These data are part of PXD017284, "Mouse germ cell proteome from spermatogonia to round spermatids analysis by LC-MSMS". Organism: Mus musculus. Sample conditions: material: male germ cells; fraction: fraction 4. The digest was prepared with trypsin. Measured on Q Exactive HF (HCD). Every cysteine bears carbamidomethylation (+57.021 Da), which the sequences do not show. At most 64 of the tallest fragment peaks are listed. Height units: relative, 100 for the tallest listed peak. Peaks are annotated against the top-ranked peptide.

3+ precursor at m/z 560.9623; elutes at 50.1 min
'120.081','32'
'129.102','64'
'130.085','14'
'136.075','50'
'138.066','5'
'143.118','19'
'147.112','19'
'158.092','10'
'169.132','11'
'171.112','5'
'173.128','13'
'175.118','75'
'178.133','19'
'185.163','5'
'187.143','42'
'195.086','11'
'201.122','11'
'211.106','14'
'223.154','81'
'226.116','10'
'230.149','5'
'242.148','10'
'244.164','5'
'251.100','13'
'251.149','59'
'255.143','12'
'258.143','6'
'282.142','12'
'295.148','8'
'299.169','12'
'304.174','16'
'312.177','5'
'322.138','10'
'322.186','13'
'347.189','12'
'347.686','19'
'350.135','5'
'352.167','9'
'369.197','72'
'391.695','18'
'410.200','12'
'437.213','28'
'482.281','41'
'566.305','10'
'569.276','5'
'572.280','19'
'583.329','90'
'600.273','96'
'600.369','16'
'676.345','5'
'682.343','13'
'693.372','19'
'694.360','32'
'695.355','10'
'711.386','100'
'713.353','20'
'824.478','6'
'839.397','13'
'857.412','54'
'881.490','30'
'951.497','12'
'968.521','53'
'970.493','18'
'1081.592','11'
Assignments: y1 +R = 175.118, y2 +H = 312.177, y3 +G = 369.197, y4 +I = 482.281, y5 +T = 583.329, y6 +Q = 711.386, y8 +GI = 881.490, y9 +S = 968.521, b2 +HI = 251.149, b3 +A = 322.186, b4 +N[Deamidated] = 437.213, b5 +Y = 600.273, b6 +I = 713.353, b8 +SG = 857.412, b9 +I = 970.493, y1-NH3 = 158.092, y2-NH3 = 295.148, y3-NH3 = 352.167, y5-NH3 = 566.305, y6-H2O = 693.372, y6-NH3 = 694.360, y6-H2O^2+ = 347.189, y6-NH3^2+ = 347.686, y9-NH3 = 951.497, b3-H2O = 304.174, b7-H2O^2+ = 391.695, b8-H2O = 839.397, b13-H2O^2+ = 676.345, a2 = 223.154, a5 = 572.280, internal-GI-CO = 143.118, internal-GI = 171.112, internal-IS-CO = 173.128, internal-GH = 195.086, internal-IS = 201.122, internal-IQ = 242.148, internal-ISG = 258.143, internal-GIQ = 299.169, internal-AN[Deamidated]Y = 350.135, immonium Y = 136.075
Sequence: HIAN[Deamidated]YISGIQTIGHR
Estimated confidence: 99%
Next best: -
Modifications: deamidation on N4 | Molecular formula: C74H117N23O22 | Error: -5.5 ppm | Protein: Splicing factor 3B subunit 3 (Sf3b3, Q921M3) | Protein positions: 985-999 | Precursor neutral mass: 1679.865 Da